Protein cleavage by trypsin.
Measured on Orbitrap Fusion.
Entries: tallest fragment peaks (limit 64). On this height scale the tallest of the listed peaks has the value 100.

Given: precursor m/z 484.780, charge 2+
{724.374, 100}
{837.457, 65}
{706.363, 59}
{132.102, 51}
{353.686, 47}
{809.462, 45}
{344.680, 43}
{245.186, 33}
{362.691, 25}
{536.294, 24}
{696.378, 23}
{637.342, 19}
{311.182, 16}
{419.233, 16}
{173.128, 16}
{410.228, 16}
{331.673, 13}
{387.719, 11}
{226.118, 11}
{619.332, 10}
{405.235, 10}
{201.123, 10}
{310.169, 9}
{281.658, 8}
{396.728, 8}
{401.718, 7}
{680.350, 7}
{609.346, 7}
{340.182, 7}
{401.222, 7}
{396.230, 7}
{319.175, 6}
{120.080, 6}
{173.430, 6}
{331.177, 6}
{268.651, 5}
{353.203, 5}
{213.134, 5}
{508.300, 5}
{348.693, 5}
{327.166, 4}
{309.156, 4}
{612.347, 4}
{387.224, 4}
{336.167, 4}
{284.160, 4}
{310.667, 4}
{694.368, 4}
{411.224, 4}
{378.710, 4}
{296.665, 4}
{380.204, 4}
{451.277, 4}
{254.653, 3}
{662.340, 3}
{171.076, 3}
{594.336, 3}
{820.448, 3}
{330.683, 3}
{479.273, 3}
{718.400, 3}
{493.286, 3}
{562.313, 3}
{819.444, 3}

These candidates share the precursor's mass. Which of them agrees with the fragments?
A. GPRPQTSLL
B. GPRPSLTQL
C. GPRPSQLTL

Choice A, GPRPQTSLL. Matches among the b and y ions: 11 for A, 4 for B and 4 for C.

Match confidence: very strong
Peak identities:
724.37,b(7)
837.46,b(8)
706.36,b(7)-H2O
132.10,y(1)
353.69,b(7)-H2O 2+
809.46,a(8)
245.19,y(2)
362.69,b(7) 2+
536.29,b(5)
696.38,a(7)
637.34,b(6)
311.18,b(3)
419.23,b(8) 2+
173.13,internal-SL-CO
410.23,b(8)-H2O 2+
226.12,internal-PQ
619.33,b(6)-H2O
201.12,internal-SL
310.17,b(6)-H2O 2+
609.35,a(6)
319.18,b(6) 2+
268.65,b(5) 2+
508.30,a(5)
327.17,internal-PQT
309.16,internal-PQT-H2O
479.27,internal-PRPQ
819.44,b(8)-H2O